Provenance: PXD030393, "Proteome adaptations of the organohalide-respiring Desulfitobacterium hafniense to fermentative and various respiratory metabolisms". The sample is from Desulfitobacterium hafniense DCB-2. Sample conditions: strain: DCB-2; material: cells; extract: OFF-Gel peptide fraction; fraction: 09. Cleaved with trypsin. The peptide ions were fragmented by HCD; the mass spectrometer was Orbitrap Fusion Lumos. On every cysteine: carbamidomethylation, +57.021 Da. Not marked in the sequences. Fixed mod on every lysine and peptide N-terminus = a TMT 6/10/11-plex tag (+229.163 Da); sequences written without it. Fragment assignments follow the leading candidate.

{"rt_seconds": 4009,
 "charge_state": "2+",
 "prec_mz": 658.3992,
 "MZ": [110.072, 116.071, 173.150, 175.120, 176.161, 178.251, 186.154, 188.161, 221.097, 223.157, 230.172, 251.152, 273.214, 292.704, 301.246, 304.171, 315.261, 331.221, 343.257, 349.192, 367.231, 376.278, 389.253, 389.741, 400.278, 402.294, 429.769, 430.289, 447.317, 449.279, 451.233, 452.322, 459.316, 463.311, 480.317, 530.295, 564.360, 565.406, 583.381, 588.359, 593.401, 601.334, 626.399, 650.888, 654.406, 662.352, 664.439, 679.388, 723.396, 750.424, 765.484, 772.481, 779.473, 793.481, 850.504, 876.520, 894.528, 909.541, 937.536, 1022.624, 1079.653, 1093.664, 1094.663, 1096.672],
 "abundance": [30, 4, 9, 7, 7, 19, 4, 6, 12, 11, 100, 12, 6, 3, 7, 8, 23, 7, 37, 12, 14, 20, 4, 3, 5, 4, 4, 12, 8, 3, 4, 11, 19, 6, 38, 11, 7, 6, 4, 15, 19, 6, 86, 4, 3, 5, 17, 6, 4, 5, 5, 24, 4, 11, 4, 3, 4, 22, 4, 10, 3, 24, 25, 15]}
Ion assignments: 110.072 (imm(H)), 230.172 (whole tag), 315.261 (a1), 343.257 (b1), 376.278 (y1), 451.233 (int(HLAE)), 452.322 (a2), 459.316 (y2-64), 480.317 (b2), 565.406 (a3), 588.359 (y3-64), 593.401 (b3), 626.399 (prec-64^2), 664.439 (b4), 723.396 (y4), 765.484 (a5), 772.481 (y5-64), 793.481 (b5), 876.520 (b6-64), 909.541 (y6-64)
Call: LHLAEM(+15.99)K [99%]
Formula: C53[13C]8H104N12[15N]2O15S
Mass error: +7.8 ppm
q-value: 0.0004
Precursor neutral mass: 1314.784 Da